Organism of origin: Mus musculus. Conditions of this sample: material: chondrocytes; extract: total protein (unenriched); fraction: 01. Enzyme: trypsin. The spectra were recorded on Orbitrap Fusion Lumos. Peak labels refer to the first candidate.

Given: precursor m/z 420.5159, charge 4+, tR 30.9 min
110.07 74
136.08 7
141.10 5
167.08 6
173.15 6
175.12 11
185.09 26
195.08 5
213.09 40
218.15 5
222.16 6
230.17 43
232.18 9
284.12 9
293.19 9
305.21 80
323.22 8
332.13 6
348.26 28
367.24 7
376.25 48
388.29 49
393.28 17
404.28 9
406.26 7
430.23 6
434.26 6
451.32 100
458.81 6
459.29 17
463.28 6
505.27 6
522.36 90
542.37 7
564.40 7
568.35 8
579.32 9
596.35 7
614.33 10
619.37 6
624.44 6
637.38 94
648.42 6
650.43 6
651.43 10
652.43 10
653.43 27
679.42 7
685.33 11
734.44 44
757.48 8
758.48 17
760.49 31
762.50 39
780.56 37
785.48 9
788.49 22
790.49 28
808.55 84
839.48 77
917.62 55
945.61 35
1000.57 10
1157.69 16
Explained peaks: 451.32 (y1 +K[TMTpro]) | 522.36 (y2 +A) | 637.38 (y3 +D) | 734.44 (y4 +P) | 376.25 (b1 +[TMTpro]-A) | 808.55 (b2 +K[TMTpro]) | 945.61 (b3 +H) | 1157.69 (b5 +PD) | 619.37 (y3-H2O) | 348.26 (a1) | 780.56 (a2) | 917.62 (a3) | 185.09 (int(PD-CO)) | 213.09 (int(PD)) | 284.12 (int(PDA)) | 110.07 (Imm-H) | 305.21 (cleaved tag)
Candidates, best first:
* [TMTpro]-AK[TMTpro]HPDAK[TMTpro] (confident)
Mass error: -0.2 ppm | Matched intensity: 58% | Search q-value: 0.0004 | Protein: Transcription factor A, mitochondrial (Tfam, P40630) | Position in protein: 69-75 | Species: Mus musculus | Order not fixed by the main ion series: none